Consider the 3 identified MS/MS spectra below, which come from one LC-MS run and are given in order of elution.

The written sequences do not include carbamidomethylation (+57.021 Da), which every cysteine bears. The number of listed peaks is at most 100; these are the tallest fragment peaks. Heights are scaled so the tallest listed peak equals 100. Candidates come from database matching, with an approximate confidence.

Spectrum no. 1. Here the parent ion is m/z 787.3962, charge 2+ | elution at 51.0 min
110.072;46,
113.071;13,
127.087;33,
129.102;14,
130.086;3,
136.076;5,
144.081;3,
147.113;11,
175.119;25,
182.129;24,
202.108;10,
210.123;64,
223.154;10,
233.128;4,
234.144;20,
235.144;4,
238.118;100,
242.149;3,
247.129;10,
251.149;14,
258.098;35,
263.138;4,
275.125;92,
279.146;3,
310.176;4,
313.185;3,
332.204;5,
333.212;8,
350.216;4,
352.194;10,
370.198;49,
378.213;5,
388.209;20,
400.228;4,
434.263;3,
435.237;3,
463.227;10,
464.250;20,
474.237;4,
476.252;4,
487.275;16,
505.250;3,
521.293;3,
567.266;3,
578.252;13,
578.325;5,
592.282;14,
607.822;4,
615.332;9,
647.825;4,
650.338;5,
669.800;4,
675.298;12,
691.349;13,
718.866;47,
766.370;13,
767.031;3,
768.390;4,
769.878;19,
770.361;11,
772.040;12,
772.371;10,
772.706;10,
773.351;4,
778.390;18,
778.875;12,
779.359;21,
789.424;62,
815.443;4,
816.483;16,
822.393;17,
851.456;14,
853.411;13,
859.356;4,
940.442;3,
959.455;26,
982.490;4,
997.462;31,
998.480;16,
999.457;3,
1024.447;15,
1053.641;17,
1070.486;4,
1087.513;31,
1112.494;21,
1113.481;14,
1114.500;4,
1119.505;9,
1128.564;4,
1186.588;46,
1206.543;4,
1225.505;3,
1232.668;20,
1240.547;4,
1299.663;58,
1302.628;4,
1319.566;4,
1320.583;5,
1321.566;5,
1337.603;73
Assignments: 175.119 = y_1+ | 505.250 = y_4+ | 592.282 = y_5+ | 691.349 = y_6+ | 822.393 = y_7+ | 959.455 = y_8+ | 1087.513 = y_9+ | 1186.588 = y_10+ | 1299.663 = y_11+ | 650.338 = y_11++ | 718.866 = y_12++ | 275.125 = b_2+ | 388.209 = b_3+ | 487.275 = b_4+ | 615.332 = b_5+ | 982.490 = b_8+ | 1070.486 = y_9-NH3+ | 370.198 = b_3-H2O+ | 247.129 = a_2+ | 778.390 = p-H2O++ | 778.875 = p-NH3++ | 350.216 = int. HLV | 110.072 = imm(H)
Assignment: HHLVQHMVSAMQR, confident, 99%
Monoisotopic mass: 1572.7766 Da

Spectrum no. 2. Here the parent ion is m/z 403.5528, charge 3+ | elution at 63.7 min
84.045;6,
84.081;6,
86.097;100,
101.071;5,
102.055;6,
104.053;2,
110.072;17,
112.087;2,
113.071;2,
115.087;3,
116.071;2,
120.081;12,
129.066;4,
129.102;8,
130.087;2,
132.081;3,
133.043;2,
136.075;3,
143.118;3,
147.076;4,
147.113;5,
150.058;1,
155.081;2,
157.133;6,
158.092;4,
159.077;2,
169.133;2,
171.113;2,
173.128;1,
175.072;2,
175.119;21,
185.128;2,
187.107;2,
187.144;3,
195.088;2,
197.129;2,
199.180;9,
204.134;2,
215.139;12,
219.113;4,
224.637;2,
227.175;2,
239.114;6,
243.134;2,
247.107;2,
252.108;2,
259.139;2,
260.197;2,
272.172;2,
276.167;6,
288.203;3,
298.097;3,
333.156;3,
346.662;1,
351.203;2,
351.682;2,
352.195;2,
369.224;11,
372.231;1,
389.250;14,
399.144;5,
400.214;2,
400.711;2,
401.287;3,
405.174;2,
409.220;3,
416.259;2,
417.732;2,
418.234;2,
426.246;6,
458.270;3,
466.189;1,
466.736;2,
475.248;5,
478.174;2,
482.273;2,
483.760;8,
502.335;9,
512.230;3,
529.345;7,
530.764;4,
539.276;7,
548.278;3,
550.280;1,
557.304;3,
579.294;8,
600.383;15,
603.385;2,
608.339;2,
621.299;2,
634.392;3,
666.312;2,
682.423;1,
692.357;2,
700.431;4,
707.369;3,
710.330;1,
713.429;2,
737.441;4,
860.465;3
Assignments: 175.119 = y_1+ | 288.203 = y_2+ | 401.287 = y_3+ | 529.345 = y_4+ | 600.383 = y_5+ | 737.441 = y_6+ | 369.224 = y_6++ | 426.246 = y_7++ | 483.760 = y_8++ | 548.278 = y_9++ | 243.134 = b_2+ | 158.092 = y_1-NH3+ | 417.732 = y_7-NH3++ | 475.248 = y_8-NH3++ | 539.276 = y_9-H2O++ | 215.139 = a_2+ | 199.180 = int. LL-CO | 227.175 = int. LL | 252.108 = int. NH | 84.045 = imm(E-H2O) | 86.097 = imm(L/I) | 101.071 = imm(Q) | 102.055 = imm(E) | 110.072 = imm(H) | 112.087 = imm(R-NH3) | 418.234 = y_7-NH3++ 13C
Assignment: LEN(deam)NHAQLLR, fairly confident, 90%; LENN(deam)HAQLLR, doubtful, 5%
Monoisotopic mass: 1207.6309 Da

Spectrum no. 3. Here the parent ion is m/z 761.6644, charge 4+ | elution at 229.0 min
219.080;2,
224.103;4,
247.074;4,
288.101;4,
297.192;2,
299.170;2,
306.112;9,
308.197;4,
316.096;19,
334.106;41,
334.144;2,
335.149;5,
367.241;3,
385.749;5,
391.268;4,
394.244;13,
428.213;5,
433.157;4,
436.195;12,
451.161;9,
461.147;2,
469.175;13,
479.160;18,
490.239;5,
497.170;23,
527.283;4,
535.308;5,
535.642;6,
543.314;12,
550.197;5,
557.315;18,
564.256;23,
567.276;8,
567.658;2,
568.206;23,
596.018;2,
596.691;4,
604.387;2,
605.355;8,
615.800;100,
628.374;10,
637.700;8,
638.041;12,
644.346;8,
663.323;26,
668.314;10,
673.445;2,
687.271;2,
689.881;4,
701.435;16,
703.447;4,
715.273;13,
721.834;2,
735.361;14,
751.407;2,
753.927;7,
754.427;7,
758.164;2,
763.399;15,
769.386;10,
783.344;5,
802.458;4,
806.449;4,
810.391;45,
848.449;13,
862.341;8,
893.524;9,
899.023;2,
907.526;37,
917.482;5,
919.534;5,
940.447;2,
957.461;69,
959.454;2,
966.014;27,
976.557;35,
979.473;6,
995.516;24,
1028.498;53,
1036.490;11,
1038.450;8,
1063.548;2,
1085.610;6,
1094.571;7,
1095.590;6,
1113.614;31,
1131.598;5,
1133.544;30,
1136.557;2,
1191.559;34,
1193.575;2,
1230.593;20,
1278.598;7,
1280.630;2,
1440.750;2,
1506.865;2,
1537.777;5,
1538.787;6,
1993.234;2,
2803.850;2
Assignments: 668.314 = y_5+ | 783.344 = y_6+ | 979.473 = y_8+ | 490.239 = y_8++ | 1036.490 = y_9+ | 1133.544 = y_10+ | 567.276 = y_10++ | 1230.593 = y_11+ | 615.800 = y_11++ | 1440.750 = y_13+ | 1537.777 = y_14+ | 769.386 = y_14++ | 917.482 = y_17++ | 966.014 = y_18++ | 644.346 = y_18+++ | 367.241 = b_3+ | 806.449 = b_8+ | 919.534 = b_9+ | 976.557 = b_10+ | 1113.614 = b_11+ | 557.315 = b_11++ | 689.881 = b_14++ | 1506.865 = b_15+ | 753.927 = b_15++ | 802.458 = b_16++ | 535.308 = b_16+++ | 567.658 = b_17+++ | 907.526 = b_18++ | 605.355 = b_18+++ | 637.700 = b_19+++ | 754.427 = b_23+++ | 1095.590 = b_11-H2O+ | 899.023 = b_18-NH3++ | 297.192 = int. PAK | 308.197 = int. PLP | 394.244 = int. PPAK | 535.642 = b_16+++ 13C | 1538.787 = y_14+ 13C
Assignment: RPLPPASSLGHPPAKPPLPPGPVDMQSFR, confident, 99%
Monoisotopic mass: 3042.6226 Da

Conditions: Sample from Homo sapiens. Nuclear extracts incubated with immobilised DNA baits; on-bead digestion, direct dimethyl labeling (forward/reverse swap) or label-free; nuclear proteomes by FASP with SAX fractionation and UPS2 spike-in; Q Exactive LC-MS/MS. Experimental condition: material: peripheral blood mononuclear cell nuclear extract; treatment: none (nuclear proteome); extract: nuclear extract, FASP digest; method: label-free, SAX fractionation; fraction: SAX pH 11. Protease for the digest: trypsin. Precursors were fragmented using HCD.